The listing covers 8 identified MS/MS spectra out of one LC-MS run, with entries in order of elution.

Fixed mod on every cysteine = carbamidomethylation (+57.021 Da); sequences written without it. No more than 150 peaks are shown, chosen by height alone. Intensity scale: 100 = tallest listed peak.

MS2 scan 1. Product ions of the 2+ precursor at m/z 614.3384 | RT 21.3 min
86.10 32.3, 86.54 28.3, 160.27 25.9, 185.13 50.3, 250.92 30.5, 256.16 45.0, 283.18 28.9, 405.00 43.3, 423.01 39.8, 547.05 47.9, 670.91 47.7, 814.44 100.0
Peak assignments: 86.10: Imm-L/I, 185.13: b2, 256.16: b3, 814.44: y8
Proposed peptides: {"LAAASPQSAVGQK": "high, 90%"}
Modified residues: none
Monoisotopic mass: 1226.6619 Da
Share of listed intensity explained: 44%
Protein's organism: Paramecium tetraurelia

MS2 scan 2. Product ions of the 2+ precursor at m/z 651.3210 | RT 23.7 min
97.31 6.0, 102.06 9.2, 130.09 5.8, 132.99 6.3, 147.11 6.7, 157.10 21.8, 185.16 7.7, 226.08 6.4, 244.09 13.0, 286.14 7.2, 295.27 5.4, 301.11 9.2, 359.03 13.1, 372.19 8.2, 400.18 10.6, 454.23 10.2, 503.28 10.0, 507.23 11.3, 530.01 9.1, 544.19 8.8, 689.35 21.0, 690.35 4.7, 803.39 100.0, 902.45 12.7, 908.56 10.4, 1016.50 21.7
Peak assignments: 102.06: Imm-E, 130.09: y1-NH3, 147.11: y1, 157.10: b2, 226.08: int. EN-H2O, 244.09: int. EN, 286.14: b3, 301.11: int. GEN, 372.19: a4, 400.18: b4, 503.28: y4, 689.35: y6, 690.35: y6 isotope, 803.39: y7, 902.45: y8, 1016.50: y9
Proposed peptides: {"VGENVNADDQIK": "very high, 99%"}
Modified residues: none
Monoisotopic mass: 1300.6259 Da
Share of listed intensity explained: 75%
Protein's organism: Paramecium tetraurelia

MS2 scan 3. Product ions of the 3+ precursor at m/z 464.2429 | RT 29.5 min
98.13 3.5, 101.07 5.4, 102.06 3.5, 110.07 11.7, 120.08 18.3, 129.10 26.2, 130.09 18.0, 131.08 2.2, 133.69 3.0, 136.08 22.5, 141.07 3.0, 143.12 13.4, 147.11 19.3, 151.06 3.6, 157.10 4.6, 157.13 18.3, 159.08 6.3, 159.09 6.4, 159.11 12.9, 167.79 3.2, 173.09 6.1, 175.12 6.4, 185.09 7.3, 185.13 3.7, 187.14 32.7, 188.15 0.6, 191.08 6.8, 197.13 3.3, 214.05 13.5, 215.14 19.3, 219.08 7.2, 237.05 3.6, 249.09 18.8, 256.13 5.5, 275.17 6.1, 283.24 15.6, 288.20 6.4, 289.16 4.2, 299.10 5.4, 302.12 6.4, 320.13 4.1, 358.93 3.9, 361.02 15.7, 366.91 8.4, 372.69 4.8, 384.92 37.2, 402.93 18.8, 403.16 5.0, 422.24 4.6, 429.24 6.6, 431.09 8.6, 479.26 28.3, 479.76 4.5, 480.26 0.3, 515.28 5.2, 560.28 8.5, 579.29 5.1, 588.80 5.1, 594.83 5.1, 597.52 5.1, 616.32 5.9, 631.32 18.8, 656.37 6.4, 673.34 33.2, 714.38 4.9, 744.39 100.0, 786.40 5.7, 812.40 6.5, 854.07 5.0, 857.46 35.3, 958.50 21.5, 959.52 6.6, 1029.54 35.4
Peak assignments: 110.07: Imm-H, 120.08: Imm-F, 129.10: y1-H2O, 130.09: y1-NH3, 147.11: y1, 157.13: int. LA-CO, 173.09: int. AT, 185.13: int. LA, 187.14: a2, 188.15: a2 isotope, 191.08: int. M[Oxidation]A-CO, 197.13: b2-H2O, 215.14: b2, 219.08: int. M[Oxidation]A, 249.09: int. TM[Oxidation], 275.17: y3, 302.12: int. TM[Oxidation]A-H2O, 320.13: int. TM[Oxidation]A, 372.69: y8²⁺, 422.24: y4, 429.24: y9²⁺, 479.26: y5, 479.76: y10²⁺, 480.26: y10²⁺ isotope, 515.28: y11²⁺, 588.80: y12²⁺, 616.32: y6, 673.34: y7, 744.39: y8, 857.46: y9, 958.50: y10, 1029.54: y11
Proposed peptides: {"ITM[Oxidation]ATLAGHGFGAK": "very high, 99%"}
Modified residues: oxidation on M3
Monoisotopic mass: 1389.7075 Da
Share of listed intensity explained: 61%

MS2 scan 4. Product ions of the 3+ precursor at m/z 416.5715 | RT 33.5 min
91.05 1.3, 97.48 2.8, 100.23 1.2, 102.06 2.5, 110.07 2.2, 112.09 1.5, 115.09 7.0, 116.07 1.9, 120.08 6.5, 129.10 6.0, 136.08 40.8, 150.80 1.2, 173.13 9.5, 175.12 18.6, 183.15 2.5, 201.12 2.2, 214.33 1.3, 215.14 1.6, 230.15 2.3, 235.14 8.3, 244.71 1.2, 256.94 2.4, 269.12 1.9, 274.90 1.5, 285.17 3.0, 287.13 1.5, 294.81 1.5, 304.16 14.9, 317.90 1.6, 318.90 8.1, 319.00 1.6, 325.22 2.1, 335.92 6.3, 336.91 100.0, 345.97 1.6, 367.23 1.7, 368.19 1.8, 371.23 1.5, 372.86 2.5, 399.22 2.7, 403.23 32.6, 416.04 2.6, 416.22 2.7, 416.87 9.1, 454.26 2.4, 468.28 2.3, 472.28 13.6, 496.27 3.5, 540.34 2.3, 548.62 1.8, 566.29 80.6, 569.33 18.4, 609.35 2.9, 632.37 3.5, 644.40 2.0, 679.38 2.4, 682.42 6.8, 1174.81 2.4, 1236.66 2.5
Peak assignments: 102.06: Imm-E, 112.09: Imm-R-NH3, 136.08: Imm-Y, 175.12: y1, 230.15: b2, 285.17: b5²⁺, 287.13: y2-NH3, 304.16: y2, 325.22: b3-H2O, 371.23: int. KLE, 403.23: y3, 454.26: b4-H2O, 468.28: int. KLEP, 472.28: b4, 566.29: y4, 569.33: b5, 679.38: y5, 682.42: b6
Proposed peptides: {"TKLEPLYVER": "very high, 99%"}
Modified residues: none
Monoisotopic mass: 1246.6921 Da
Share of listed intensity explained: 52%

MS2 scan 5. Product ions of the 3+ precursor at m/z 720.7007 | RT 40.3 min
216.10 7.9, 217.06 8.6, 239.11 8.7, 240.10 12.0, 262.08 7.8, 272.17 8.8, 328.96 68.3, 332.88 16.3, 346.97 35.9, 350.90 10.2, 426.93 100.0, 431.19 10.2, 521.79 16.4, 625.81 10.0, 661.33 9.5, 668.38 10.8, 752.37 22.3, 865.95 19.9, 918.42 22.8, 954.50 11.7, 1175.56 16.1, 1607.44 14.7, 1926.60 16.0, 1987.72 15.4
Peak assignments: 431.19: b4, 752.37: y12²⁺, 918.42: y7, 1175.56: y9
Proposed peptides: {"SSQQLISQLKEEQQQTER": "high, 90%"}
Modified residues: none
Monoisotopic mass: 2159.0818 Da
Share of listed intensity explained: 15%
Protein's organism: Paramecium tetraurelia

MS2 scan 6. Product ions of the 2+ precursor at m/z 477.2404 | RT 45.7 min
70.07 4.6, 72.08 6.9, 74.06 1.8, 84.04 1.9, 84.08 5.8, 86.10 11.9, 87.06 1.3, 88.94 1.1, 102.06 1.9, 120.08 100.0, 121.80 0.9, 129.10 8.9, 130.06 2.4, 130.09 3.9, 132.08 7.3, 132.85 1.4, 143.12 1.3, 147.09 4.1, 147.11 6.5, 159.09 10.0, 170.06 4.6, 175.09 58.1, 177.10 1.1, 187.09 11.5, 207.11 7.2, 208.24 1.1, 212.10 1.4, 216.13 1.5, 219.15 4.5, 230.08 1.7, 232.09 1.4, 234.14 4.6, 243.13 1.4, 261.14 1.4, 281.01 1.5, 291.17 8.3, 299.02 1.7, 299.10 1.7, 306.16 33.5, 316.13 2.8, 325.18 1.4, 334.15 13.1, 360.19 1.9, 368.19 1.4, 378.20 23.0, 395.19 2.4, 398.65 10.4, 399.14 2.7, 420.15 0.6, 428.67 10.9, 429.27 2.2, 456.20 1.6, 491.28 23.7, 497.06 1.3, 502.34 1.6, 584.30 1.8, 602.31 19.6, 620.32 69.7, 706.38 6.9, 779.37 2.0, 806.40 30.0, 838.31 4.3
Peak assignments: 84.04: Imm-E-H2O, 84.08: Imm-K-NH3, 86.10: Imm-L/I, 102.06: Imm-E, 120.08: Imm-F, 129.10: y1-H2O, 130.09: y1-NH3, 147.11: y1, 159.09: Imm-W, 216.13: y2-H2O, 232.09: int. SGS, 234.14: y2, 243.13: int. EL, 291.17: y3, 306.16: a2, 316.13: int. WE, 334.15: b2, 360.19: y4-H2O, 378.20: y4, 395.19: y7-NH3²⁺, 491.28: y5, 602.31: y6-H2O, 620.32: y6, 806.40: y7
Proposed peptides: {"FWELSGSK": "very high, 99%"}
Modified residues: none
Monoisotopic mass: 952.4654 Da
Share of listed intensity explained: 68%

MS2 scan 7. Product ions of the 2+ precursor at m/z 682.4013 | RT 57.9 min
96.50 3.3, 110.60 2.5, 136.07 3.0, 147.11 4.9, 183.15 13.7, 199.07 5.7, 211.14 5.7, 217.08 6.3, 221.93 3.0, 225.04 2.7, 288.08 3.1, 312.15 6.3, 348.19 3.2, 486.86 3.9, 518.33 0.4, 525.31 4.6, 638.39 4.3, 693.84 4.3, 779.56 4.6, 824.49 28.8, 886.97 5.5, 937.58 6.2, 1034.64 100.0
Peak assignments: 147.11: y1, 183.15: int. IP-CO, 199.07: b2-H2O, 211.14: int. IP, 217.08: b2, 312.15: b3-H2O, 525.31: y4, 638.39: y5, 824.49: y7, 937.58: y8, 1034.64: y9
Proposed peptides: {"ESIPLSVILQHK": "very high, 99%"}
Modified residues: none
Monoisotopic mass: 1362.7871 Da
Share of listed intensity explained: 82%

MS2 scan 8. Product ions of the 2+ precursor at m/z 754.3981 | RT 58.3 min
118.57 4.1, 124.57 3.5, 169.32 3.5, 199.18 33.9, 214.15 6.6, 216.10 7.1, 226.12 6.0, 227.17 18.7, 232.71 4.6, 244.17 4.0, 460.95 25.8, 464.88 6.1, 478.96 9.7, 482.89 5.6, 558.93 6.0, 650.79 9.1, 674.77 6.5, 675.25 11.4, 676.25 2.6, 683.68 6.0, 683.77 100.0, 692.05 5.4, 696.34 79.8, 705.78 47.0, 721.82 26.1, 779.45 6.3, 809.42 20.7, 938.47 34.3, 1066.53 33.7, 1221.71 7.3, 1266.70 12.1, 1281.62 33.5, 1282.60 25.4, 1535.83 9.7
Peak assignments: 199.18: a2, 216.10: int. SQ, 227.17: b2, 696.34: y5, 809.42: y6, 938.47: y7, 1066.53: y8, 1281.62: y10
Proposed peptides: {"LISQQEIPNFYR": "high, 90%"}
Modified residues: none
Monoisotopic mass: 1506.7831 Da
Share of listed intensity explained: 42%
Protein's organism: Paramecium tetraurelia

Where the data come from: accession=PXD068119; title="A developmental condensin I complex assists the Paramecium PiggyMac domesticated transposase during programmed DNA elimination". The specimen is from Paramecium tetraurelia. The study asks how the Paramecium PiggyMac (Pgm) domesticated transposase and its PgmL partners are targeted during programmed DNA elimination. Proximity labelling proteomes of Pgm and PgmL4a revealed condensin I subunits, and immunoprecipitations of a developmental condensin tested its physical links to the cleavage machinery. enzyme=trypsin. Measured on timsTOF Pro 2.